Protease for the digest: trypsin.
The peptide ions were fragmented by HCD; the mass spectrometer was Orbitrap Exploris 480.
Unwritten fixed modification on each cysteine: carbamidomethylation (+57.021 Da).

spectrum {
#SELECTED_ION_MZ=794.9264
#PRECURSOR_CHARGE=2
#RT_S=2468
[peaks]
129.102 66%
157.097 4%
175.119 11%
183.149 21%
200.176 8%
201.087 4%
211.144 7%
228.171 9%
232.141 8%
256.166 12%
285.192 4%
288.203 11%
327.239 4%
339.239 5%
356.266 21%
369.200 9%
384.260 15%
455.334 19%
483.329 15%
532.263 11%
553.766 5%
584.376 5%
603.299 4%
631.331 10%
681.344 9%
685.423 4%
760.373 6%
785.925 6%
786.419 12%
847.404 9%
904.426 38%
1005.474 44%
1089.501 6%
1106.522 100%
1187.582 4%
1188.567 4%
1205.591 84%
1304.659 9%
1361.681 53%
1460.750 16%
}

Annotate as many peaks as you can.
175.119 y1 +R; 232.141 y2 +G; 369.200 y3 +H; 532.263 y4 +Y; 631.331 y5 +V; 760.373 y6 +E; 847.404 y7 +S; 904.426 y8 +G; 1005.474 y9 +T; 1106.522 y10 +T; 553.766 y10++; 1205.591 y11 +V; 603.299 y11++; 1304.659 y12 +V; 1361.681 y13 +G; 681.344 y13++; 1460.750 y14 +V; 228.171 b2 +KV; 285.192 b3 +G; 384.260 b4 +V; 483.329 b5 +V; 584.376 b6 +T; 685.423 b7 +T; 1089.501 y10-NH3; 1187.582 y11-H2O; 1188.567 y11-NH3; 211.144 b2-NH3; 200.176 a2; 356.266 a4; 455.334 a5; 785.925 precursor-H2O++; 786.419 precursor-NH3++; 129.102 int(VG-CO); 157.097 int(VG); 256.166 int(VGV)

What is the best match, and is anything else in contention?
{"KVGVVTTGSEVYHGR": "99%"}

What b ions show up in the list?
b2, b3, b4, b5, b6 and b7.

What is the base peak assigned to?
That's y10 at m/z 1106.522, in other words the last 10 residues (TTGSEVYHGR), charge 1+.

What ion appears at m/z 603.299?
m/z 603.299, ion y11++, the last 11 residues (VTTGSEVYHGR), charge 2+.